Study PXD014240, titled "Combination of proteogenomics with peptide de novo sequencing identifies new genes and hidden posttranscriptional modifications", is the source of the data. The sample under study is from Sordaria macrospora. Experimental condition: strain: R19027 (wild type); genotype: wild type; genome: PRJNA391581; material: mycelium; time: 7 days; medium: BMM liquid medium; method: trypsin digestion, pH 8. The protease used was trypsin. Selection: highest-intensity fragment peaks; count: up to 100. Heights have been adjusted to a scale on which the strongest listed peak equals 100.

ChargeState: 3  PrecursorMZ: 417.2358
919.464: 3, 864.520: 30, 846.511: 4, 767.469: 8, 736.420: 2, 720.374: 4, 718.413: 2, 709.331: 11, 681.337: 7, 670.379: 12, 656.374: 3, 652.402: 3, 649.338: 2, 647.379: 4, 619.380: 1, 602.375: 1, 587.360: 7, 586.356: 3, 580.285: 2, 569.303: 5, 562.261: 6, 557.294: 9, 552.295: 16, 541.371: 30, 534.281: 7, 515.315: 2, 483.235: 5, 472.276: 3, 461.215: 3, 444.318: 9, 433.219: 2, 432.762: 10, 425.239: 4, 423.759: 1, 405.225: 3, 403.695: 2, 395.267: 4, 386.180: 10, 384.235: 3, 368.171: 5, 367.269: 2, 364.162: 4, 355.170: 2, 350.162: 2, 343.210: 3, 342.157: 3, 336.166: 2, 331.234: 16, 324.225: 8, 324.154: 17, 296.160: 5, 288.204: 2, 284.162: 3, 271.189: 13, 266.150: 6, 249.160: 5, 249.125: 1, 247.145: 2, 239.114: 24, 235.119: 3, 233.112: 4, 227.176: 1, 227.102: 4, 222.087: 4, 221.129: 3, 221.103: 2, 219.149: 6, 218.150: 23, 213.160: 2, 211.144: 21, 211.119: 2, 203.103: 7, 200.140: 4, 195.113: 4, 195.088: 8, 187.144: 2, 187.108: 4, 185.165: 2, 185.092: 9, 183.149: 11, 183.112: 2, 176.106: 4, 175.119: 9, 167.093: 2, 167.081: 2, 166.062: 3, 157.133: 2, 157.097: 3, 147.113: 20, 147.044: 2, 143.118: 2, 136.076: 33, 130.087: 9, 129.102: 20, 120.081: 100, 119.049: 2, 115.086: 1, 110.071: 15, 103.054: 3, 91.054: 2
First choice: FTHPPEPLIAK
How sure: secure, 99%
Monoisotopic mass: 1248.6867 Da | Share of listed intensity explained: 69% | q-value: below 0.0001 | Protein match: ATP-dependent DNA helicase II subunit 2 (SMACR_00164, A0A8S8ZHS4) | Protein positions: 534-544 | Protein's organism: Sordaria macrospora | Precursor neutral mass: 1248.686 Da | Residues the ladder does not order: F1-T2
Annotation: 147.113 = y1; 218.150 = y2; 331.234 = y3; 444.318 = y4; 541.371 = y5; 271.189 = y5++; 767.469 = y7; 384.235 = y7++; 864.520 = y8; 432.762 = y8++; 249.125 = b2; 386.180 = b3; 483.235 = b4; 580.285 = b5; 709.331 = b6; 355.170 = b6++; 403.695 = b7++; 919.464 = b8; 552.295 = b10++; 129.102 = y1-H2O; 130.087 = y1-NH3; 200.140 = y2-H2O; 652.402 = y6-H2O; 846.511 = y8-H2O; 423.759 = y8-H2O++; 368.171 = b3-H2O; 233.112 = b4-H2O++; 221.129 = a2; 681.337 = a6; 183.149 = PL-CO internal; 195.113 = PP internal; 211.119 = TH-CO internal; 211.144 = PL internal; 221.103 = TH-H2O internal; 227.102 = PE internal; 227.176 = LI internal; 235.119 = HP internal; 239.114 = TH internal; 324.154 = PPE internal; 324.225 = PLI internal; 336.166 = THP internal; 395.267 = PLIA internal; 433.219 = THPP internal; 461.215 = HPPE internal; 647.379 = PPEPLI internal; 110.071 = immonium H; 120.081 = immonium F